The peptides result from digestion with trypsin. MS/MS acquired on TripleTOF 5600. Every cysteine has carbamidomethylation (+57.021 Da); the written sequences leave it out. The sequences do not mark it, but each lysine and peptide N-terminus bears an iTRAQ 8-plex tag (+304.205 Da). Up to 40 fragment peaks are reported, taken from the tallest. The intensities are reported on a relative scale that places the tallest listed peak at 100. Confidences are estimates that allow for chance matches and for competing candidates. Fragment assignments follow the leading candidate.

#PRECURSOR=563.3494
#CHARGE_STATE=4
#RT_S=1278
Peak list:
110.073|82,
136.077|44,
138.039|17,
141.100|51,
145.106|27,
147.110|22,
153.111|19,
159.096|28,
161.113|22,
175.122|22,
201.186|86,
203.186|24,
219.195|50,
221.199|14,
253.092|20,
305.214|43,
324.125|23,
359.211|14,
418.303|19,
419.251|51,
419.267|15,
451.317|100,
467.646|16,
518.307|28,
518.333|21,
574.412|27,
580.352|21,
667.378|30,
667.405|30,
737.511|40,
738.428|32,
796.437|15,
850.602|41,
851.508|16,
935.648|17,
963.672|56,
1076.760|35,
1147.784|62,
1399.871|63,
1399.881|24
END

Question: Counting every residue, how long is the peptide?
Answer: Peptide length = 12 residues.

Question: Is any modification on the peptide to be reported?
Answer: No.

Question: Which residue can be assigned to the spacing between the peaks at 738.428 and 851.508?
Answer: Peak-to-peak difference 113.080; matches leucine or isoleucine (L/I), residue mass 113.084.

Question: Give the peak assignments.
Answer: 110.073 (immonium H); 253.092 (internal HD); 305.214 (intact tag); 451.317 (y1); 574.412 (b5++); 580.352 (y2); 667.405 (y3); 737.511 (b1); 738.428 (y4); 850.602 (b2); 851.508 (y5); 963.672 (b3); 1076.760 (b4); 1147.784 (b5); 1399.881 (b7)

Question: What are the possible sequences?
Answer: KLLLAHDIASEK
Match probability: 0.99

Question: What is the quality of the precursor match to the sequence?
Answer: The m/z should be 563.3542 in theory, so the error is -8.4 ppm.

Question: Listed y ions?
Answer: y1, y2, y3, y4 and y5.